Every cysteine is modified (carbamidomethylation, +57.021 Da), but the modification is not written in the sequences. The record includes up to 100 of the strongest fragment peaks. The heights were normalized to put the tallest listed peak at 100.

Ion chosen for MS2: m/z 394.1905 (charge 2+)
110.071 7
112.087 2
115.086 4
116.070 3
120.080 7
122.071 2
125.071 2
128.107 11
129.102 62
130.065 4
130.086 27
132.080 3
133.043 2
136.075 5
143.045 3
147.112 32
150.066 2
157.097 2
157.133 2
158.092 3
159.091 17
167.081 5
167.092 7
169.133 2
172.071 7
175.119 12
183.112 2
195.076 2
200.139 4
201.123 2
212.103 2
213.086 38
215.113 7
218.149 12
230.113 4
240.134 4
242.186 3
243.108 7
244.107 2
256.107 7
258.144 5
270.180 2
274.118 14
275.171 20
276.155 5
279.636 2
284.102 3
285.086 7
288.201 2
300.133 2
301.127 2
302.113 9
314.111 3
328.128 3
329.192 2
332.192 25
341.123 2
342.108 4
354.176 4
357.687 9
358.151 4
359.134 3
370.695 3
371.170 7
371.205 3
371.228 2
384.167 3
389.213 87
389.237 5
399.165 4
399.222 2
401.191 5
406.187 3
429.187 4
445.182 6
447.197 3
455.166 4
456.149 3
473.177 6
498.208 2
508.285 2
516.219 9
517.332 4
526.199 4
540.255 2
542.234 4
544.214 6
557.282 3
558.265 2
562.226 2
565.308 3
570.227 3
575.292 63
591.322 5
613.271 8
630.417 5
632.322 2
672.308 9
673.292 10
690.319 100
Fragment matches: y1 +K = 147.11; y2 +A = 218.15; y3 +G = 275.17; y4 +G = 332.19; y5 +G = 389.21; y6 +W = 575.29; y7 +N[Deamidated] = 690.32; b2 +PN[Deamidated] = 213.09; b3 +W = 399.17; b6 +GGG = 570.23; y1-H2O = 129.10; y1-NH3 = 130.09; y2-H2O = 200.14; y2-NH3 = 201.12; y3-NH3 = 258.14; y6-NH3 = 558.27; y6-NH3++ = 279.64; y7-NH3 = 673.29; b2-H2O = 195.08; a3 = 371.17; a6 = 542.23; internal-GGG = 172.07; internal-GGGA = 243.11; internal-WG = 244.11; internal-N[Deamidated]W-CO = 274.12; internal-WGG = 301.13; internal-N[Deamidated]W = 302.11; internal-WGGG = 358.15; internal-N[Deamidated]WG = 359.13; immonium W = 159.09
Candidate: PN[Deamidated]WGGGAK - 99%
Error: +0.5 ppm
Explained intensity: 67%
Source protein: Cysteine and glycine-rich protein 3 (CSRP3, P50461)
Residues: 2-9

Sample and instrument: The material is from Homo sapiens. Conditions of this sample: clinical group: histologically normal; time: adult; material: heart; extract: SDS-PAGE gel protein fractionation; method: gel fractionation, LTQ Orbitrap Elite; fraction: 18. Digest: trypsin. Frag. method: HCD.